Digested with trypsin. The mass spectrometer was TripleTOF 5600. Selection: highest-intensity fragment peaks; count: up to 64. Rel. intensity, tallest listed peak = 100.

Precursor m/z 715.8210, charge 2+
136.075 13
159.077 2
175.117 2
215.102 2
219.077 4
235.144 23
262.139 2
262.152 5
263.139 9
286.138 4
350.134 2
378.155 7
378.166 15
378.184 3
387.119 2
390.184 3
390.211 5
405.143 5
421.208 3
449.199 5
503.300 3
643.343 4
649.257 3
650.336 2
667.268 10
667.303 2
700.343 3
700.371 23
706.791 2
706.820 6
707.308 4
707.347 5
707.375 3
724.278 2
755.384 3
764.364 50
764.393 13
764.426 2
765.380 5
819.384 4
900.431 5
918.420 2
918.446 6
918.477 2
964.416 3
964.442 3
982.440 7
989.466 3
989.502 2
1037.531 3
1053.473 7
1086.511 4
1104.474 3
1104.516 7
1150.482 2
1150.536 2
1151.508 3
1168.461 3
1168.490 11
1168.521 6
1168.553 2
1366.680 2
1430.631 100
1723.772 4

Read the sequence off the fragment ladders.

Precursor (2+) at m/z 715.8210: neutral mass 1429.627 Da.

y ions read from the C-terminal end; the starting point is water plus a proton (19.018):
y1 175.117: +156.099 = R
y2 262.152: +87.035 = S
y3 390.211: +128.059 = Q
y4 503.300: +113.089 = L/I
y5 650.336: +147.036 = M(+15.99)
y6 707.347: +57.011 = G
y7 764.364: +57.017 = G
y(n) 982.440: +218.076 = a gap consistent with A + M(+15.99), or M + S
y(n) 1053.473: +71.033 = A
y(n) 1168.490: +115.017 = D
Spacing between the final y ion and MH+: 262.14 = a gap consistent with V + Y

b series read N-terminus first; origin at a proton (1.007):
b2 263.139: +262.132 = a gap consistent with V + Y
b3 378.166: +115.027 = D
b4 449.199: +71.033 = A
b(n) 667.268: +218.069 = a gap consistent with A + M(+15.99), or M + S
b(n) 724.278: +57.010 = G

Putting the steps together: [262.132 Da]DA[218.069 Da]GGM[Oxidation]LQSR. This is not a full sequence. L = Leu or Ile.

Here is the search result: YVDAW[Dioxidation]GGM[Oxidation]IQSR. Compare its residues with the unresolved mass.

The gap of 262.132 is YV, calculated 262.132.
The gap of 218.069 is W[Dioxidation], calculated 218.069.
Total: 1429.630 Da calculated, 1429.627 Da from the precursor.

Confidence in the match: 0.90
Matched peaks: 1430.63 = parent | 764.36 = y7 | 235.14 = a2 | 700.37 = y7-CH4SO | 378.17 = b3 | 136.08 = immonium Y | 1168.49 = y10 | 667.27 = b5 | 263.14 = b2 | 1104.52 = y10-CH4SO | 982.44 = y8 | 1053.47 = y9 | 706.82 = parent-H2O²⁺ | 918.45 = y8-CH4SO | 449.20 = b4 | 707.35 = y6 | 262.15 = y2 | 390.21 = y3 | 765.38 = y7 isotope | 405.14 = int. DAW[Dioxidation] | 707.31 = parent-NH3²⁺ | 643.34 = y6-CH4SO | 286.14 = int. VDA | 989.47 = y9-CH4SO | 964.44 = y8-H2O | 421.21 = a4 | 649.26 = b5-H2O | 1151.51 = b10-H2O | 503.30 = y4 | 650.34 = y5 | 215.10 = int. VD | 1150.48 = y10-H2O | 175.12 = y1 | 724.28 = b6